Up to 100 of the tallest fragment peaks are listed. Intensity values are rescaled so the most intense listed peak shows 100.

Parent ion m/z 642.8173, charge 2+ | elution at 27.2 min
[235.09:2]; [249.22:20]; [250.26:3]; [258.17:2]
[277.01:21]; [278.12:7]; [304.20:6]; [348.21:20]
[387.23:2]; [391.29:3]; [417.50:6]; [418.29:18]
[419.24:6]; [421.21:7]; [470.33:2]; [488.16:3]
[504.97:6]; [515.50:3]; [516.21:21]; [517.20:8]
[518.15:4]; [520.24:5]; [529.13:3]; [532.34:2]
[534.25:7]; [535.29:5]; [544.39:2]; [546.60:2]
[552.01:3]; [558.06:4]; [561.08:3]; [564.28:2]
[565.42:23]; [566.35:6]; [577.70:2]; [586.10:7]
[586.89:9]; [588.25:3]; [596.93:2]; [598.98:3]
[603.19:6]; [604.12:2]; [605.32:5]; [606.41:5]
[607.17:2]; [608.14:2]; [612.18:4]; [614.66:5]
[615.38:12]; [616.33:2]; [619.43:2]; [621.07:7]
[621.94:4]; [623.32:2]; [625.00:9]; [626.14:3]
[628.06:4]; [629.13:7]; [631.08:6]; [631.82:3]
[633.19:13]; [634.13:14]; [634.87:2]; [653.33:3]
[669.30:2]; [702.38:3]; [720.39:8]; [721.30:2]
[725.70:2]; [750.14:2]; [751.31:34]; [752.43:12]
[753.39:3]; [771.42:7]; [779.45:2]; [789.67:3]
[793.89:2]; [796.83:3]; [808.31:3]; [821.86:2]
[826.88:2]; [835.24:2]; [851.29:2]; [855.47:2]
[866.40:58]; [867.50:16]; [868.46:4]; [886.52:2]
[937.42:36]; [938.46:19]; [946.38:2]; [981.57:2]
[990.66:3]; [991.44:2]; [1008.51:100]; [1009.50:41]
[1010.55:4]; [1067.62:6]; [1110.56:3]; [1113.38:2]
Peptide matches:
* IYAADVSFNER (very high)
PTMs: none
Chemical formula: C57H85N15O19
Monoisotopic mass: 1283.6146 Da
Precursor error: +4.2 ppm
Share of listed intensity explained: 66%
Bonds covered: 9 of 10
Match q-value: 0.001
Source protein: Methylthioribose-1-phosphate isomerase (Tb11.01.2780, Q383H9)
Position in protein: 141-151
Protein's organism: Trypanosoma brucei
Neutral mass: 1283.620 Da
Residues the ladder does not order: I1-Y2
Interpreted peaks:
304.20 → y2 +ER
418.29 → y3 +N
565.42 → y4 +F
751.31 → y6 +VS
866.40 → y7 +D
937.42 → y8 +A
1008.51 → y9 +A
277.01 → b2 +IY
348.21 → b3 +A
419.24 → b4 +A
534.25 → b5 +D
633.19 → b6 +V
720.39 → b7 +S
1110.56 → b10 +FNE
516.21 → b5-H2O
615.38 → b6-H2O
702.38 → b7-H2O
249.22 → a2
391.29 → a4
634.13 → precursor-H2O^2
517.20 → b5-H2O iso1
566.35 → y4 iso1
616.33 → b6-H2O iso1
721.30 → b7 iso1
752.43 → y6 iso1
938.46 → y8 iso1
1009.50 → y9 iso1

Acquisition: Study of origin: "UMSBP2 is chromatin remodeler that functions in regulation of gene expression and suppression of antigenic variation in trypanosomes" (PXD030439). Sample source (organism): Trypanosoma brucei. Recorded for this sample: material: cell lysate; treatment: affinity pull-down with TbUMSBP2 bait; extract: high-salt eluate, SDS-PAGE gel band, tryptic digest. Proteolysis was carried out with trypsin. Spectra from LTQ Orbitrap, fragmentation method CID. Low-resolution MS/MS; allow 0.5 m/z on fragment masses.